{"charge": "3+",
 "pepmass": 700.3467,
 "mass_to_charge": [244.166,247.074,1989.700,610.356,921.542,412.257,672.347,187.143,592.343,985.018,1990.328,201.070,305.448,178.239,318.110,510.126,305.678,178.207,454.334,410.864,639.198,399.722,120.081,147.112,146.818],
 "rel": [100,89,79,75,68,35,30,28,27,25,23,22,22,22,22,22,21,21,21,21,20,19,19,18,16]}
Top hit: MDAFNSIHDFPTLPTPAPK (prob. 90%)
Molecular formula: C96H143N23O28S | Monoisotopic mass: 2098.0194 Da | Source protein: Peroxisomal ATPase PEX1 (LOC113493089, A0A7E5VEH8) | Residues: 158-176 | Neutral mass: 2098.018 Da | Residues the ladder does not order: M1-D2, F4-F10, P11-L13, P14-T15, P16-A17
Ions assigned: 120.081 is F immonium, 147.112 is y1, 244.166 is y2, 247.074 is b2, 305.678 is y6^2, 318.110 is b3, 412.257 is y4, 592.343 is y6-H2O, 610.356 is y6, 921.542 is y9

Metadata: Species in the dataset: Spodoptera frugiperda and Trichoplusia ni. Experimental condition: strain: High Five; material: cells; extract: tryptic peptides, high pH reversed-phase prefractionated; method: MaxQuant Andromeda peak list, HCD FTMS. Proteolytic enzyme: trypsin. The software merged each recognised isotope cluster into one peak at charge 1.